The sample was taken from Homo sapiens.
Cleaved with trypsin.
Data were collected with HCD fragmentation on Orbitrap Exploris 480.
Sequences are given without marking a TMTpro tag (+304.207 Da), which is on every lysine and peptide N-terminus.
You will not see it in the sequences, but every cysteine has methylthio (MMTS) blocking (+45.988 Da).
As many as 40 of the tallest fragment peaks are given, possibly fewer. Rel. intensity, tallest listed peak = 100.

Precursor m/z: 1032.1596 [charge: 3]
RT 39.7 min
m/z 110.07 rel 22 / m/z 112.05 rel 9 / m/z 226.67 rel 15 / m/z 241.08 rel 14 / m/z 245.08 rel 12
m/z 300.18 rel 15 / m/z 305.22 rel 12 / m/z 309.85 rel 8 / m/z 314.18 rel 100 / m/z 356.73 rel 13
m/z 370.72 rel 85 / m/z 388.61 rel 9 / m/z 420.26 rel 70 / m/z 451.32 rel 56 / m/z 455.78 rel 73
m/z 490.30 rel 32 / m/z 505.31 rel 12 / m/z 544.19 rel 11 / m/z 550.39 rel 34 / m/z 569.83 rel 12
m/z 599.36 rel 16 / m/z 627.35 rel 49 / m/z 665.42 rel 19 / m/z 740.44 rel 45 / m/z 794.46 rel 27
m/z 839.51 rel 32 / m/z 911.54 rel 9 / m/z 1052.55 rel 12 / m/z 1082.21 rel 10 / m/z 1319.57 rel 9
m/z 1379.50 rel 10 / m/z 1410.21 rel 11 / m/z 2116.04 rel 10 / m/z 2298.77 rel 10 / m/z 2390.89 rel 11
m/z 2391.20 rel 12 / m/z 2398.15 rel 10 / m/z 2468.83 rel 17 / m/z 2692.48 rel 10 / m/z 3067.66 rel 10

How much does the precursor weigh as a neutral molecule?
By the relation M = (m/z − 1.00728) × 3, M is 3093.457 Da.

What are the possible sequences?
GQHLVAVEEDAESEDEEEEDVK
Estimated probability: 0.99
Other contenders: none

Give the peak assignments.
* 314.18 = b3 2+
* 370.72 = b4 2+
* 455.78 = b6 2+
* 420.26 = b5 2+
* 451.32 = y1
* 627.35 = b3
* 740.44 = b4
* 550.39 = y2
* 839.51 = b5
* 490.30 = b2
* 794.46 = y4
* 110.07 = immonium H
* 665.42 = y3
* 599.36 = a3
* 505.31 = b7 2+
* 305.22 = tag ion
* 1052.55 = y6
* 245.08 = internal ED
* 569.83 = b8 2+

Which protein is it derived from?
Nucleophosmin (NPM1, P06748), residues 113 to 134.

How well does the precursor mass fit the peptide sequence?
The calculated m/z equals 1032.1659; accordingly, the error equals -6.1 ppm.

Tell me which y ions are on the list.
y1, y2, y3, y4 and y6.

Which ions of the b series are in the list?
b2, b3, b4, b5, b6, b7 and b8.